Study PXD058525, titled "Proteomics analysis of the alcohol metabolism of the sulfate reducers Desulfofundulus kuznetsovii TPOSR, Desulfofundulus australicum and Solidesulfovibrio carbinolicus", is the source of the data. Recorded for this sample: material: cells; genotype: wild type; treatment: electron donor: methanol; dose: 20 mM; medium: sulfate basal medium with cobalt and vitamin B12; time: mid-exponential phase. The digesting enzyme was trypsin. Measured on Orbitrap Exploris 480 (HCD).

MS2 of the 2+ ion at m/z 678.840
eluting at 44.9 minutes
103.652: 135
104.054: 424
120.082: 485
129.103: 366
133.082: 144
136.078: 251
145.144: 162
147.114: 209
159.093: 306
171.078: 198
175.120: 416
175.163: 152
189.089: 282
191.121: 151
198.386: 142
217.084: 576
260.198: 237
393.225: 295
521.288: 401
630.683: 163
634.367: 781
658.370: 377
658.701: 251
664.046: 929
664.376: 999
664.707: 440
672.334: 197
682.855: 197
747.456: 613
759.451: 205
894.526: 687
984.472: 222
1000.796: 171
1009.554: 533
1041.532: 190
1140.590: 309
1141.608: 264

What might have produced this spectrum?
TDMDFLIQFAR
How sure: confident
Not ruled out: none close

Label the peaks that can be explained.
104.054 = immonium M, 120.082 = immonium F, 175.120 = y1, 189.089 = a2, 217.084 = b2, 393.225 = y3, 521.288 = y4, 634.367 = y5, 747.456 = y6, 894.526 = y7, 1009.554 = y8, 1140.590 = y9

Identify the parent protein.
Homocitrate synthase NifV (SAMN02745219_02409, A0A1M6IT90, Desulfofundulus thermosubterraneus), residues 155 to 165.

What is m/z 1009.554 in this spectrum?
m/z 1009.554 = y8; the last 8 residues (DFLIQFAR), charge 1+.

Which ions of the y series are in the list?
y1, y3, y4, y5, y6, y7, y8 and y9.